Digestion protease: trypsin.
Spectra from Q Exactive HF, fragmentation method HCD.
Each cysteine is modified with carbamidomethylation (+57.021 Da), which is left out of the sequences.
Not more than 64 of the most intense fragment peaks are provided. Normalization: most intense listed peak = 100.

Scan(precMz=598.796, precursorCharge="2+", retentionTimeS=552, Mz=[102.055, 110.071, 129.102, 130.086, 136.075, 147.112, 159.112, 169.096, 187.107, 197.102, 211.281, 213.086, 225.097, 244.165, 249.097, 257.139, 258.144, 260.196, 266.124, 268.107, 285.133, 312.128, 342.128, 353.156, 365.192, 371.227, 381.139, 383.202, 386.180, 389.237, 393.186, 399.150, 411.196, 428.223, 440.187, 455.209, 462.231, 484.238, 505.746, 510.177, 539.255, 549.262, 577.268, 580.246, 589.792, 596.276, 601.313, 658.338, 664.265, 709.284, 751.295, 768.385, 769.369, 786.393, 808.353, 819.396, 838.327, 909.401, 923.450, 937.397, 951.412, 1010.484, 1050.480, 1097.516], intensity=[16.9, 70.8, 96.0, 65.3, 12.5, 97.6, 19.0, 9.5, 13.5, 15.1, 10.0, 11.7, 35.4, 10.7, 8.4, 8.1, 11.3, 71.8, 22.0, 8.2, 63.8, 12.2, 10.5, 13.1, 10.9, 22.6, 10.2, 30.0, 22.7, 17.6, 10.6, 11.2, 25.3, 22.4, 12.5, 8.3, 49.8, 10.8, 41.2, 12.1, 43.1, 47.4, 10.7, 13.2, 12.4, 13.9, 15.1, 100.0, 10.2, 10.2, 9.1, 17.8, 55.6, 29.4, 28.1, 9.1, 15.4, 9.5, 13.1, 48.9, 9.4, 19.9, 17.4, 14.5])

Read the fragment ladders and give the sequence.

In neutral form, the 2+ precursor at m/z 598.796 has a mass of 1195.577 Da.

y series, read from the C-terminus, starting from water plus a proton (19.018):
y1 147.112: +128.094 = K
y2 260.196: +113.084 = L/I
y3 389.237: +129.041 = E
y5 601.313: +212.076 = a gap that could be D + P
y6 658.338: +57.025 = G
y7 786.393: +128.055 = Q
y8 923.450: +137.057 = H
y9 1010.484: +87.034 = S
y10 1097.516: +87.032 = S
Beyond the last y ion, up to the whole peptide (MH+): 99.07 = V

b ions in order from the N-terminus, measured from a proton (1.007):
b2 187.107: +186.100 = a gap that could be S + V
b4 411.196: +224.089 = a gap that could be H + S
b5 539.255: +128.059 = Q
b6 596.276: +57.021 = G
b8 808.353: +212.077 = a gap that could be D + P
b9 937.397: +129.044 = E
b10 1050.480: +113.083 = L/I
Gap between the last b ion and the whole peptide (MH+, less water): 128.09 = K

What the steps support is VSSHQG[gap 212.077]ELK; they leave the rest open. Any L could be I.

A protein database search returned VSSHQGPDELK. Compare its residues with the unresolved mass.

Gap 212.077 -> PD (212.080)
Whole peptide: calculated 1195.583 Da, measured 1195.577.

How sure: near certain
Annotated peaks: E immonium at 102.055; H immonium at 110.071; y1-18 at 129.102; y1-17 at 130.086; y1 at 147.112; a2 at 159.112; b2-18 at 169.096; b2 at 187.107; internal-SH-28 at 197.102; internal-PD at 213.086; internal-SH at 225.097; y2 at 260.196; internal-HQ at 266.124; internal-SSH at 312.128; internal-PDE at 342.128; internal-SHQ at 353.156; y3-18 at 371.227; a4 at 383.202; y3 at 389.237; b4-18 at 393.186; internal-GPDE at 399.150; b4 at 411.196; internal-SSHQ at 440.187; internal-PDEL at 455.209; y8^2 at 462.231; y9^2 at 505.746; b5 at 539.255; y10^2 at 549.262; parent-18^2 at 589.792; b6 at 596.276; y5 at 601.313; y6 at 658.338; y7-18 at 768.385; y7-17 at 769.369; y7 at 786.393; b8 at 808.353; a9 at 909.401; y8 at 923.450; b9 at 937.397; y9 at 1010.484; b10 at 1050.480; y10 at 1097.516